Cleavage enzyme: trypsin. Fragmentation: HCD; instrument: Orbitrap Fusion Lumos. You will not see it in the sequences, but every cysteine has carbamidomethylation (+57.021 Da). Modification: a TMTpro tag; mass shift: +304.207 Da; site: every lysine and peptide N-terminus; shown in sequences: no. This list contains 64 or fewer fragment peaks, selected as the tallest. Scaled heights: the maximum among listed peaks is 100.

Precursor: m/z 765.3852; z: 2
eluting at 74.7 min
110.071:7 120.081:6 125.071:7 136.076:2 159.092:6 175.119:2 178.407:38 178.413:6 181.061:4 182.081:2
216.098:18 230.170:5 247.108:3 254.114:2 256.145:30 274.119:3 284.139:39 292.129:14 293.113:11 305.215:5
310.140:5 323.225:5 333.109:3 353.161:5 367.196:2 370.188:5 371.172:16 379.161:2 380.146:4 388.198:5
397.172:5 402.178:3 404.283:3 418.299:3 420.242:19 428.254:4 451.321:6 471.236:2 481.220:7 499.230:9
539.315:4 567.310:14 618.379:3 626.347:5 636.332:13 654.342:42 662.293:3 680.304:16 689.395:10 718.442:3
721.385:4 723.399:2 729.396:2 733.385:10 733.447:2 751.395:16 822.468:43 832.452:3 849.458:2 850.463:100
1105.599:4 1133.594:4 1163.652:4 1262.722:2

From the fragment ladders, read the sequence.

A precursor at m/z 765.3852 with charge 2+ means a neutral mass of 1528.756 Da.

We read the y series from the C-terminus, starting from water plus a proton (19.018):
y1 182.081: +163.063 = Y
y2 310.140: +128.059 = Q
y3 397.172: +87.032 = S
y5 680.304: +283.132 = perhaps P + W (order unknown)
Delta mass, final y ion to intact peptide (MH+): 849.46 = residues left unassigned

We read the b series from the N-terminus, starting from a proton (1.007):
b1 420.242: +419.235 = D with the terminal +304.21
b2 567.310: +147.068 = F
b3 654.342: +87.032 = S
b4 751.395: +97.053 = P
b5 850.463: +99.068 = V
b7 1133.594: +283.131 = perhaps P + W (order unknown)
From the last b ion to the whole peptide (MH+ - H2O): 378.16 = residues left unassigned

Reading, N- to C-terminus: DFSPV[gap 283.131]SQY (unresolved stretches are given as masses).

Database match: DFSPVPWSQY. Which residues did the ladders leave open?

283.131 Da is PW, whose residues add up to 283.132.
Whole peptide: calculated 1528.752 Da, measured 1528.756.

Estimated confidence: 0.99
Peaks accounted for: 850.463 = b5, 822.468 = a5, 654.342 = b3, 284.139 = internal PW, 256.145 = internal PW-CO, 420.242 = b1, 216.098 = internal SQ, 680.304 = y5, 751.395 = b4, 371.172 = internal PWS, 292.129 = y2-H2O, 567.310 = b2, 636.332 = b3-H2O, 293.113 = y2-NH3, 733.385 = b4-H2O, 499.230 = internal PWSQ, 159.092 = immonium W, 120.081 = immonium F, 305.215 = cleaved tag, 397.172 = y3, 353.161 = internal PWS-H2O, 310.140 = y2, 626.347 = a3, 380.146 = y3-NH3, 1105.599 = a7, 1133.594 = b7, 539.315 = a2, 662.293 = y5-H2O, 274.119 = internal WS, 832.452 = b5-H2O, 402.178 = internal WSQ, 136.076 = immonium Y, 723.399 = a4, 182.081 = y1, 379.161 = y3-H2O